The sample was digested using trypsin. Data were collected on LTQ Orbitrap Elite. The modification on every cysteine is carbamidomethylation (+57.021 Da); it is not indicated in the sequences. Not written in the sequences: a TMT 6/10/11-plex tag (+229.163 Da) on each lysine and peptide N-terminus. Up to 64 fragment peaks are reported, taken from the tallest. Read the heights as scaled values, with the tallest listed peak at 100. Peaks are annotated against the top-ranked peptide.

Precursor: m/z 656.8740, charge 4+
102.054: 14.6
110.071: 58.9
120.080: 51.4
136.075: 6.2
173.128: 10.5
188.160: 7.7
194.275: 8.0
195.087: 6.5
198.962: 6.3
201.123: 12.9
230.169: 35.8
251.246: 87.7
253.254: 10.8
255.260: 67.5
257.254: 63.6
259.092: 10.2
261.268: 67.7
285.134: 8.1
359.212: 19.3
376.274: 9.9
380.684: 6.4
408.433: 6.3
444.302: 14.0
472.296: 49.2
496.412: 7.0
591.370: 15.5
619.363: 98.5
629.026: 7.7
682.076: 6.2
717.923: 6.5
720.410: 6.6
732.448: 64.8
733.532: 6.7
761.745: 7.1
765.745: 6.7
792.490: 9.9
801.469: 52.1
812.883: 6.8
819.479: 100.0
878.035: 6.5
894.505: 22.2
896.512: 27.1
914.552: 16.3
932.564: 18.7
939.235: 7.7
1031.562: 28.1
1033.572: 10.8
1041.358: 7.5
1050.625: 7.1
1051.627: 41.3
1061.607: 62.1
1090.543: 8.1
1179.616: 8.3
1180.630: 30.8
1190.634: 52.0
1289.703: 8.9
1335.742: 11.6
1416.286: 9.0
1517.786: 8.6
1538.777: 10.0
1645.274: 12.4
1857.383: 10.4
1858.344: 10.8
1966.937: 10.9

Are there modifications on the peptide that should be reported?
No, there is none to report.

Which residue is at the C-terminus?
Lysine [K].

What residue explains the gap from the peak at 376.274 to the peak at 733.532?
The residue mass of lysine (K) with a TMT 6/10/11-plex tag is 357.258, which matches the gap of 357.258.

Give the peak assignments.
819.48 (b5); 619.36 (b3); 732.45 (b4); 1061.61 (b7); 110.07 (imm(H)); 801.47 (b5-H2O); 120.08 (imm(F)); 472.30 (b2); 1051.63 (y5); 230.17 (whole tag); 359.21 (b1); 932.56 (b6); 914.55 (b6-H2O); 591.37 (a3); 102.05 (imm(E)); 444.30 (a2); 201.12 (int(LS)); 173.13 (int(LS-CO)); 259.09 (int(EE)); 376.27 (y1); 285.13 (int(FH)); 733.53 (y2); 717.92 (y8++); 195.09 (int(HG))

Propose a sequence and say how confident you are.
#1 ELFLSLEEVFHGCTKK: high, 99%